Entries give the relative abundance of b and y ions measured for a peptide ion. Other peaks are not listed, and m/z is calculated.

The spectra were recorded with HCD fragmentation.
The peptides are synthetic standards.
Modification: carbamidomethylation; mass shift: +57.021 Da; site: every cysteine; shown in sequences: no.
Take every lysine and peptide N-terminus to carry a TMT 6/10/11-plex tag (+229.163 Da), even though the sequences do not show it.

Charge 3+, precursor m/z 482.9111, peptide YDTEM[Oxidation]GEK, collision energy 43
376.276: 64 y1, 505.318: 20 y2, 508.260: 100 b2, 562.340: 71 y3, 609.308: 22 b3, 709.375: 5 y4, 738.351: 17 b4

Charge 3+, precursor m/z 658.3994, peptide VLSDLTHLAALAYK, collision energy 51
329.239: 30 b1, 376.276: 17 y1, 442.323: 16 b2, 498.290: 3 b7^2, 529.355: 8 b3, 539.339: 12 y2, 610.376: 9 y3, 644.382: 100 b4, 723.460: 3 y4, 757.466: 27 b5
794.497: 3 y5, 858.513: 19 b6, 865.534: 2 y6

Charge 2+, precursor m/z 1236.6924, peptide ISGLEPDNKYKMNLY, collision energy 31
343.254: 37 b1, 430.286: 18 b2, 487.308: 19 b3, 600.392: 27 b4, 729.434: 100 b5, 766.439: 46 y8^2, 788.443: 4 b10^2, 872.479: 55 y10^2, 897.507: 12 y5, 937.000: 6 y11^2
941.514: 46 b7, 967.072: 32 b11^2, 1022.053: 7 y13^2, 1032.592: 23 b12^2, 1055.557: 25 b8, 1060.570: 10 y6, 1065.569: 23 y14^2, 1089.613: 52 b13^2, 1146.156: 33 b14^2, 1531.871: 14 y8
1743.950: 8 y10

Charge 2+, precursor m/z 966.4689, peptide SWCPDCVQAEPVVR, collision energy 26
175.119: 37 y1, 274.187: 5 y2, 317.202: 39 b1, 470.309: 100 y4, 503.282: 38 b2, 599.351: 8 y5, 635.316: 22 y11^2, 663.312: 79 b3, 670.388: 10 y6, 715.332: 4 y12^2
798.447: 15 y7, 808.371: 2 y13^2, 875.392: 74 b5, 897.515: 6 y8, 1035.423: 11 b6, 1057.546: 75 y9, 1134.491: 17 b7, 1262.550: 13 b8, 1269.626: 85 y11, 1333.587: 13 b9
1429.656: 31 y12, 1462.629: 66 b10, 1615.736: 19 y13, 1658.750: 4 b12, 1757.819: 10 b13

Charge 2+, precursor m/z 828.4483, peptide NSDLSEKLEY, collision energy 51
182.081: 2 y1, 344.213: 30 b1, 431.245: 15 b2, 546.272: 100 b3, 659.356: 10 b4, 746.388: 9 b5, 875.431: 4 b6